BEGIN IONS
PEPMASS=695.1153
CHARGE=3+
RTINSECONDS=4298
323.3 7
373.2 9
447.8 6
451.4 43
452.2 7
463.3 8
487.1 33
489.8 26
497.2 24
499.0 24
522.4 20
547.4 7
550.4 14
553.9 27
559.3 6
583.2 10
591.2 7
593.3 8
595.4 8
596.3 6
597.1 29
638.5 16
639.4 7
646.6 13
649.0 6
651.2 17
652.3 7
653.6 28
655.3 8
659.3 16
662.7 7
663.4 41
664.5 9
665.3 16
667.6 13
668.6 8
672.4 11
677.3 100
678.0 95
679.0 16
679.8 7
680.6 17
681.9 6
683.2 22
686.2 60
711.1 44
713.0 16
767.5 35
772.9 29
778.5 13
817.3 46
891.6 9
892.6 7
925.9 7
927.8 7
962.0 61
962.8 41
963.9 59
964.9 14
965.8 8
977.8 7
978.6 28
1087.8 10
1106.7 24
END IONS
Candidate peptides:
- [TMTpro]-STK[TMTpro]APVIDLVK[TMTpro] 0.99
PTMs: a TMTpro tag on the N-terminus, a TMTpro tag on K3 and a TMTpro tag on K11
Mass error: +0.3 ppm
Explained intensity: 29%
Bond coverage: 8 of 10
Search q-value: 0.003
Protein match: Large ribosomal subunit protein uL15 (RpL27A, P41092)
Location: 96-106
Taxon: Drosophila melanogaster
Neutral mass: 2082.324 Da
Annotated peaks: 451.4 y1 +K[TMTpro], 550.4 y2 +V, 663.4 y3 +L, 778.5 y4 +D, 891.6 y5 +I, 1087.8 y7 +PV, 463.3 b3(2+) +[TMTpro]-STK[TMTpro], 499.0 b4(2+) +A, 547.4 b5(2+) +P, 597.1 b6(2+) +V, 653.6 b7(2+) +I, 711.1 b8(2+) +D, 767.5 b9(2+) +L, 817.3 b10(2+) +V, 978.6 b4-H2O, 452.2 y1 isotope, 664.5 y3 isotope

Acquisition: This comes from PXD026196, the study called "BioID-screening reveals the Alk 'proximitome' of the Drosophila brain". Species of origin: Drosophila melanogaster. Recorded for this sample: material: larval brain; extract: streptavidin pull-down of biotinylated proteins. The proteins were cleaved with trypsin. The peptide ions were fragmented by CID; the mass spectrometer was Orbitrap Fusion Lumos. Fragment masses are of low resolution, good to about 0.5 m/z.